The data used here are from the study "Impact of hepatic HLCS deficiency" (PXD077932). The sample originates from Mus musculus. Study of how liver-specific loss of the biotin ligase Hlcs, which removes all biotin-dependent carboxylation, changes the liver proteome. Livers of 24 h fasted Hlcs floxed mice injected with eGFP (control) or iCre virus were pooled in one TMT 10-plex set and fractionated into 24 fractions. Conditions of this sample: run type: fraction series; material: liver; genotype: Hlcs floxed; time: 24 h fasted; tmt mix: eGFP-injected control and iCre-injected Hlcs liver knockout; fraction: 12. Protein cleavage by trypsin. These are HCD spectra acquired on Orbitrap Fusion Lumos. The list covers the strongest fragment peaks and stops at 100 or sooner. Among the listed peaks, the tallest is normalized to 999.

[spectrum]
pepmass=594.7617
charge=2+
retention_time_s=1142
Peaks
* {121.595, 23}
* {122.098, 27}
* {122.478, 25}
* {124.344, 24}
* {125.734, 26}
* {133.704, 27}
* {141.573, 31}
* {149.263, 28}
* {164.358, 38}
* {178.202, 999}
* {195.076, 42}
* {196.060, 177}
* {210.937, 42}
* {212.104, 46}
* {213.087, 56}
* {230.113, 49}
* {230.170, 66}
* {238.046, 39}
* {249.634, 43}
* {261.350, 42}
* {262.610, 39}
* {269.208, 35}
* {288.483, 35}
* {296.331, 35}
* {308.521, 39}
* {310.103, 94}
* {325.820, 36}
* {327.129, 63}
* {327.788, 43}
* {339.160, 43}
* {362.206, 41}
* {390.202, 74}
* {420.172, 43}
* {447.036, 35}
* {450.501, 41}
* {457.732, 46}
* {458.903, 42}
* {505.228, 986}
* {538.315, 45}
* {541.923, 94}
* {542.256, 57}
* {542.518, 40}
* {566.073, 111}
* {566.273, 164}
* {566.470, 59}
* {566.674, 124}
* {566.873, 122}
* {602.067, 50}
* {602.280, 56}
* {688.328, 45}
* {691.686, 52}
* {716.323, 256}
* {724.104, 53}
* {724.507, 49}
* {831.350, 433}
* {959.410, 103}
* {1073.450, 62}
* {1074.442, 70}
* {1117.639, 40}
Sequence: [TMT6plex]-C[Carbamidomethyl]DPNDQNP
ID confidence: 99%
PTMs: a TMT 6/10/11-plex tag on the N-terminus and carbamidomethylation on C1
Molecular formula: C44[13C]4H74N13[15N]O19S
Calculated monoisotopic mass: 1187.5080 Da
Intensity explained: 41%
Bonds covered: 7 of 7
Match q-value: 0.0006
Precursor neutral mass: 1187.509 Da
Order not shown by the fragments: none
Peak labels:
- b2, 505.228
- b5, 831.350
- b4, 716.323
- b6, 959.410
- b1, 390.202
- cleaved tag, 230.170
- internal DPN, 327.129
- b7, 1073.450
- y2-NH3, 213.087
- b3, 602.280
- y2, 230.113
- y2-H2O, 212.104
- a4, 688.328
- a1, 362.206